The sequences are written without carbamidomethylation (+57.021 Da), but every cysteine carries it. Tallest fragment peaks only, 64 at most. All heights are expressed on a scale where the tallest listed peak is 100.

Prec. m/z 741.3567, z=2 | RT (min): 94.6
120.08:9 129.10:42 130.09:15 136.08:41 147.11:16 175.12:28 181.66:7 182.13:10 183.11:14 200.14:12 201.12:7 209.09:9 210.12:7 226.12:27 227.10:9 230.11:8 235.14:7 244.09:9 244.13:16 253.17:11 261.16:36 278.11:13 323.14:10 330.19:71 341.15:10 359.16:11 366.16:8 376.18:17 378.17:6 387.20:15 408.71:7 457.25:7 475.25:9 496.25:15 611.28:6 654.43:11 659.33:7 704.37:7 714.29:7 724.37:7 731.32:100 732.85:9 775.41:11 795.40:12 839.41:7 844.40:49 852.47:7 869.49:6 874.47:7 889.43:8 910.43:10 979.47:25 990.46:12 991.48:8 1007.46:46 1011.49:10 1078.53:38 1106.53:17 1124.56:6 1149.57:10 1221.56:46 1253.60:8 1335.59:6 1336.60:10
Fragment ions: 147.11 is y1+ +K; 261.16 is y2+ +N; 376.18 is y3+ +D; 475.25 is y4+ +V; 731.32 is b6+; 366.16 is b6++; 844.40 is b7+ +I; 1007.46 is b8+ +Y; 1106.53 is b9+ +V; 1221.56 is b10+ +D; 611.28 is b10++; 1335.59 is b11+ +N; 129.10 is y1-H2O+; 130.09 is y1-NH3+; 244.13 is y2-NH3+; 359.16 is y3-NH3+; 253.17 is b2-NH3+; 714.29 is b6-NH3+; 979.47 is a8+; 1078.53 is a9+; 732.85 is parent-NH3++; 136.08 is immonium Y; 1336.60 is b11+ iso1
Best match: LRGECDIYVDNK (confident)
Formula: C62H100N18O22S; Precursor mass error: +0.6 ppm; Bonds covered: 6 of 11; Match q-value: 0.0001; From protein: Uncharacterized protein Rv2927c (Rv2927c, P9WL15); Precursor neutral mass: 1480.699 Da; Order not shown by the fragments: L1-D6
Apparently also in the isolation window: QVELTDAIDTYGR (2+, m/z 740.87): 175.12 is y1+; 496.25 is y4+; 795.40 is y7+; 910.43 is y8+; 1124.56 is y10+; 1253.60 is y11+

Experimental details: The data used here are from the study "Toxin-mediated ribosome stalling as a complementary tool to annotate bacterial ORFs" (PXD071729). This one is from Mycobacterium tuberculosis H37Rv. The study uses induction of the ribosome-stalling toxin VapC4 in Mycobacterium tuberculosis to find newly synthesized proteins and help annotate open reading frames. A vapC4 expression plasmid was induced (or not) with anhydrotetracycline in a parental strain and a vapBC4 deletion strain, and nascent proteins were labelled and enriched. The protein sample was treated with trypsin for digestion. Instrument | Orbitrap Eclipse.